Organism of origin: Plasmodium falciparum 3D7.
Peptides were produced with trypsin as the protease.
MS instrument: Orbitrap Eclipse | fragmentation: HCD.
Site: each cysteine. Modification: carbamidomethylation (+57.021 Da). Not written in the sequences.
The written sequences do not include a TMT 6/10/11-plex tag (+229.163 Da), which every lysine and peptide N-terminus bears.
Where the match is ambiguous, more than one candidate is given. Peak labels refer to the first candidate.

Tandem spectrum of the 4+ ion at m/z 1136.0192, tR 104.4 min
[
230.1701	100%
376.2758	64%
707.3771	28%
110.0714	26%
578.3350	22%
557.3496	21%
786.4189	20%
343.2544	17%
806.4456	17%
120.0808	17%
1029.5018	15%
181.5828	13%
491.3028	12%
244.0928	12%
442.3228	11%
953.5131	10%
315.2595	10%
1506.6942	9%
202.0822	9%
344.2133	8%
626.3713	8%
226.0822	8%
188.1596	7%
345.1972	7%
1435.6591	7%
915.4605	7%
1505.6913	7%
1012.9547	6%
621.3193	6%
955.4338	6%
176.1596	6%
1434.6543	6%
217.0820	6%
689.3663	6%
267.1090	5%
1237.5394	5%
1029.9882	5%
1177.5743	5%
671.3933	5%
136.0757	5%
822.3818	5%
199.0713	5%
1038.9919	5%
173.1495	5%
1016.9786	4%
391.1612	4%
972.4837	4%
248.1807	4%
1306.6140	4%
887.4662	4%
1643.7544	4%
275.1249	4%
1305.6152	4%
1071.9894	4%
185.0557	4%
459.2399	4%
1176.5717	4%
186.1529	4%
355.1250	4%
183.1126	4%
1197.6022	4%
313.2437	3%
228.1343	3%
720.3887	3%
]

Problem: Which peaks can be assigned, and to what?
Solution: 376.2758 is y1 +K; 491.3028 is y2 +D; 578.3350 is y3 +S; 707.3771 is y4 +E; 806.4456 is y5 +V; 953.5131 is y6 +F; 343.2544 is b1 +L; 442.3228 is b2 +V; 557.3496 is b3 +D; 671.3933 is b4 +N; 786.4189 is b5 +D; 915.4605 is b6 +E; 972.4837 is b7 +G; 1029.5018 is b8 +G; 1176.5717 is b9 +F; 1305.6152 is b10 +E; 1434.6543 is b11 +E; 1505.6913 is b12 +A; 689.3663 is y4-H2O; 315.2595 is a1; 887.4662 is a6; 199.0713 is int(SE-H2O); 202.0822 is int(SN); 217.0820 is int(SE); 226.0822 is int(EN-H2O); 228.1343 is int(LN); 244.0928 is int(EN); 267.1090 is int(HE); 275.1249 is int(HH); 391.1612 is int(ENF); 110.0714 is immonium H; 120.0808 is immonium F; 230.1701 is intact tag; 1177.5743 is b9 M+1; 1306.6140 is b10 M+1; 1435.6591 is b11 M+1; 1506.6942 is b12 M+1

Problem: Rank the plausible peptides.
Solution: {"LVDNDEGGFEEAHHENFSSEVSNSELNENEFVESDK": 0.99}